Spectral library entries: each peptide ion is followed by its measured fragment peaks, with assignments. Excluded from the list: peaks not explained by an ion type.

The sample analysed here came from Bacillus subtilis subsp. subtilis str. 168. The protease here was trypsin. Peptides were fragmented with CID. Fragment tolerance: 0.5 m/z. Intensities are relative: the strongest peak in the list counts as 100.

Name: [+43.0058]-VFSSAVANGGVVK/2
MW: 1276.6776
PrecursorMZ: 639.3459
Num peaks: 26
246.2 26 y2
345.2 11 y3
377.2 10 b3
402.4 9 y4
446.3 20 b4-18
459.3 27 y5
464.4 8 b4
517.3 88 b5-18
518.4 10 b5-18 13C
535.4 65 b5
568.4 24 y12(2+)
573.4 100 y6
630.3 75 precursor-18(2+)
705.4 44 b7
743.5 87 y8
814.5 40 y9
815.3 7 y9 13C
819.4 10 b8
901.5 19 y10
933.5 11 b10
988.7 8 y11
1015.6 7 b11-17
1032.6 39 b11
1131.7 37 b12
1132.6 23 b12 13C
1135.7 13 y12
Match confidence: fairly confident, 90%